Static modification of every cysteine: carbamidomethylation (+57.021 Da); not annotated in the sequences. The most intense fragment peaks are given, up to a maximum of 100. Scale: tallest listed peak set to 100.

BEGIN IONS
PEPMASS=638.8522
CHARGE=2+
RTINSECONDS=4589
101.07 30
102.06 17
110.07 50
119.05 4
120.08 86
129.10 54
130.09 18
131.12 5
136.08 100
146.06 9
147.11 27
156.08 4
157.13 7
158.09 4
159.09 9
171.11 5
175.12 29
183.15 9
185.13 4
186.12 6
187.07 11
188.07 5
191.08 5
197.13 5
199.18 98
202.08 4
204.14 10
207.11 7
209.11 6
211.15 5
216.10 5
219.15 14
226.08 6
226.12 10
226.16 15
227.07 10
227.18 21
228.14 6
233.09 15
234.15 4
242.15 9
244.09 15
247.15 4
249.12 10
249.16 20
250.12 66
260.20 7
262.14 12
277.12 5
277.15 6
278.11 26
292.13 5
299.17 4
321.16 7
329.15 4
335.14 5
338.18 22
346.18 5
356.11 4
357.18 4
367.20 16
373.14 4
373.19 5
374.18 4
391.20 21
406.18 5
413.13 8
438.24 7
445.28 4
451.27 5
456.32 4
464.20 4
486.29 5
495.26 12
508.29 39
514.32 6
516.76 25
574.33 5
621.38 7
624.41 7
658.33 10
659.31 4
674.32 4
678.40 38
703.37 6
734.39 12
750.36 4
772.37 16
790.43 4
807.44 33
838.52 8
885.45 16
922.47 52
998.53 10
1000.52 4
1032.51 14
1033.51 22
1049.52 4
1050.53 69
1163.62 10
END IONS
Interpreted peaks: 101.07 Q immonium, 102.06 E immonium, 136.08 Y immonium, 158.09 y(1)-NH3+, 175.12 y(1)+, 199.18 a(2)+, 227.18 b(2)+, 228.14 internal-GLG, 321.16 y(2)-NH3+, 338.18 y(2)+, 357.18 internal-IQD, 373.14 internal-QDE, 451.27 y(3)+, 508.29 y(4)+, 516.76 y(9)-H2O++, 621.38 y(5)+, 678.40 y(6)+, 807.44 y(7)+, 922.47 y(8)+, 1032.51 y(9)-H2O+, 1033.51 y(9)-NH3+, 1050.53 y(9)+, 1163.62 y(10)+
Potential peptides:
* IIQDEGLGLYR, probability 99%
Modifications: none | Monoisotopic mass: 1275.6823 Da | Precursor error: +5.9 ppm | Explained intensity: 43% | From protein: Mitochondrial thiamine pyrophosphate carrier 1 (YHM1, A0A1D8PPR4) | Protein positions: 166-176 | Organism: Candida albicans | Precursor neutral mass: 1275.690 Da | Residues whose order the peaks leave open: none
Likely interfering peptide: NYLINYGAYGK (2+), giving 147.11 y(1)+, 204.14 y(2)+, 278.11 b(2)+, 367.20 y(3)+, 391.20 b(3)+, 438.24 y(4)+, 495.26 y(5)+, 658.33 y(6)+, 772.37 y(7)+, 885.45 y(8)+, 998.53 y(9)+

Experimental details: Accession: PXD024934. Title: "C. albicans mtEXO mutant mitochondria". Source species: Candida albicans. Experimental condition: material: isolated mitochondria; extract: FASP trypsin digest. The protease here was trypsin. Data were collected with HCD fragmentation on LTQ Orbitrap Elite.